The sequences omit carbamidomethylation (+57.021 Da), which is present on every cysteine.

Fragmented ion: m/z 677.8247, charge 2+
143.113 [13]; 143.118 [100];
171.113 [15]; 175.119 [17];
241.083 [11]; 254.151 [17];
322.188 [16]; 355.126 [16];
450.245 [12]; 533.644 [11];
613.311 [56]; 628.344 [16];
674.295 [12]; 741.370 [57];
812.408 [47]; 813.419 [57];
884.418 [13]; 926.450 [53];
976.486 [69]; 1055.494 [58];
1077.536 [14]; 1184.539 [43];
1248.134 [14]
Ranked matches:
1. GLEENAQYQFR (0.99)
Modifications: none
Formula: C59H87N17O20
Calculated monoisotopic mass: 1353.6313 Da
Error: +2.6 ppm
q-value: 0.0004
From protein: Titin (Ttn, A2ASS6)
Taxon: Mus musculus
Neutral mass: 1353.635 Da
Order taken from the database: G1-L2
Assignments: a2 143.118 | y8 1055.494 | y5 741.370 | y4 613.311 | y7 926.450 | y6 812.408 | y9 1184.539 | y1 175.119 | y2 322.188 | b2 171.113 | y3 450.245

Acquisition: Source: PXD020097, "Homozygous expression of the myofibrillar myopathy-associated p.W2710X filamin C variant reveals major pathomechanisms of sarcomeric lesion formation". The sample derives from Mus musculus. Conditions of this sample: material: soleus muscle fiber sarcoplasm, laser-microdissected; extract: tryptic digest. The digesting enzyme was trypsin. Tandem mass spectra were obtained on Q Exactive.